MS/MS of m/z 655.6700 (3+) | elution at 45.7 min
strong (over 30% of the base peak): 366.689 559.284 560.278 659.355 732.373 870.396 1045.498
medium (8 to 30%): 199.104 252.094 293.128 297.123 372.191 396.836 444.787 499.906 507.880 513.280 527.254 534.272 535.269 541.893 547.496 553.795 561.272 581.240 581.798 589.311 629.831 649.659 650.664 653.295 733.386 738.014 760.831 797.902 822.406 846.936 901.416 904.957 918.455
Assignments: 366.689 [y6++]; 372.191 [b3]; 534.272 [y4]; 581.798 [b11++]; 649.659 [prec-H2O+++]; 732.373 [y6]; 846.936 [y16++]; 1045.498 [y10]
Peptide: (cam)-TNVLGHLQQGGAPTPFDR, probability 0.35

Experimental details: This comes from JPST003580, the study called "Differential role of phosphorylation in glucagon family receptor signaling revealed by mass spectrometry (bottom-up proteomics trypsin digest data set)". The sample is from Homo sapiens. The sample: strain: FreeStyle 293-F; material: cells; treatment: vehicle (DMSO); time: 10 min. The proteins were cleaved with trypsin.